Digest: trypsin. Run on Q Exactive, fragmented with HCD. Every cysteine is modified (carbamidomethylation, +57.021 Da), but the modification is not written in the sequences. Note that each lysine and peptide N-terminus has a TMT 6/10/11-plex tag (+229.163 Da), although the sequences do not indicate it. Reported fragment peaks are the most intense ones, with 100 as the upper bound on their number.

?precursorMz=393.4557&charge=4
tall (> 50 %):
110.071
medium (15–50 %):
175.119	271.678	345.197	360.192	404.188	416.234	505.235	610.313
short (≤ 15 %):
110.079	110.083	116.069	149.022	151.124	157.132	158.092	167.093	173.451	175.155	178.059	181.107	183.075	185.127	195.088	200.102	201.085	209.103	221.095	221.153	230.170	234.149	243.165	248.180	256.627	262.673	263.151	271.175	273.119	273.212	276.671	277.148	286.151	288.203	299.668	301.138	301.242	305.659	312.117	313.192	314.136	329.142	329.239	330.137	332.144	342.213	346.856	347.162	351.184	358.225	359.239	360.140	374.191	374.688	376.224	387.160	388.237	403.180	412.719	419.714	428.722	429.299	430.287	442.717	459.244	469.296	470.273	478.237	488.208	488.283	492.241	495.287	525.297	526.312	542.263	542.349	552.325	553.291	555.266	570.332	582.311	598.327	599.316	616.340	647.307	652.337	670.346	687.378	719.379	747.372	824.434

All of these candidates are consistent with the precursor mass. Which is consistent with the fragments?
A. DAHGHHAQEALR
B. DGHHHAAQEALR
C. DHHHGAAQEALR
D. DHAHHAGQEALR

Candidate A, DAHGHHAQEALR. Looking at matched b and y ions, we get 19 for A, 10 for B, 10 for C and 10 for D.

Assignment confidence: firm, 99%
Fragment matches: 110.07 = Imm-H, 157.13 = internal AL-CO, 158.09 = y1-NH3, 167.09 = internal HG-CO, 175.12 = y1, 181.11 = internal AH-CO, 183.08 = internal EA-H2O, 185.13 = internal AL, 195.09 = internal HG, 200.10 = internal AQ, 201.09 = internal EA, 209.10 = internal AH, 230.17 = tag ion, 271.18 = y2-NH3, 277.15 = b3^2, 288.20 = y2, 299.67 = y5-H2O^2, 305.66 = b4^2, 332.14 = internal HGH, 342.21 = y3-NH3, 345.20 = b1, 359.24 = y3, 374.19 = b5^2, 388.24 = a2, 403.18 = internal AHGH, 412.72 = y7^2, 416.23 = b2, 442.72 = b6^2, 470.27 = y4-H2O, 478.24 = b7^2, 488.28 = y4, 525.30 = a3, 542.26 = b8^2, 553.29 = b3, 598.33 = y5-H2O, 599.32 = y5-NH3, 610.31 = b4, 616.34 = y5, 670.35 = y6-NH3, 687.38 = y6, 719.38 = a5, 747.37 = b5, 824.43 = y7